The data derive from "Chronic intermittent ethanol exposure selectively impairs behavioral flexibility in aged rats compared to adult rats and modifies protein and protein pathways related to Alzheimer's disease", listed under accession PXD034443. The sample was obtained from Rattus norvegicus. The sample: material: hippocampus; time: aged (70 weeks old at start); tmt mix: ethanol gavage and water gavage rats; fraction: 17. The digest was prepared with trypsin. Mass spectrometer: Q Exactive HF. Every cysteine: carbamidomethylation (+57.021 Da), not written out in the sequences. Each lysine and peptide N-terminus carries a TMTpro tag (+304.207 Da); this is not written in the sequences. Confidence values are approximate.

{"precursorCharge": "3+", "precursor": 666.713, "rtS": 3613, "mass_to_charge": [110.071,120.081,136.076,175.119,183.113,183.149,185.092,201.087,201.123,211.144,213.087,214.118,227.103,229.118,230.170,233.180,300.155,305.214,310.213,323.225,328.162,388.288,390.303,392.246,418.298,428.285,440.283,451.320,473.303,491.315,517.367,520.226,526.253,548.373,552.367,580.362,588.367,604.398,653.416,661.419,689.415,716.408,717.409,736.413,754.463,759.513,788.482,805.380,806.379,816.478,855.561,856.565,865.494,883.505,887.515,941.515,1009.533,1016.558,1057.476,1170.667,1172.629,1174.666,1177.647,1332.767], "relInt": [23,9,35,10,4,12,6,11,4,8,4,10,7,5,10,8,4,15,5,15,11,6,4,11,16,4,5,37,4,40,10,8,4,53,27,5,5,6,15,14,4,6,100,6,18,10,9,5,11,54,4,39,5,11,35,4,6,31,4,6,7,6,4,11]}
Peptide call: SVPEVAEVETTTK (firm)
Elemental formula: C75[13C]14H150N16[15N]4O30
Share of listed intensity explained: 52%
Backbone bonds with an ion: 12 of 12
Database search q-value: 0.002
Protein match: Microtubule-associated protein 2 (Map2, P15146)
Position in protein: 1024-1036
Species: Rattus norvegicus
Peptide ends: one end was not made by the enzyme
Fragment assignments: 201.09 = int AE, 201.12 = int EV-CO, 227.10 = int PE, 229.12 = int EV, 300.16 = int EVA, 305.21 = tag ion, 392.25 = b1, 451.32 = y1, 473.30 = b2-H2O, 491.32 = b2, 526.25 = int PEVAE, 552.37 = y2, 588.37 = b3, 653.42 = y3, 689.42 = a4, 717.41 = b4, 754.46 = y4, 788.48 = a5, 816.48 = b5, 865.49 = y5-H2O, 883.51 = y5, 887.52 = b6, 1016.56 = b7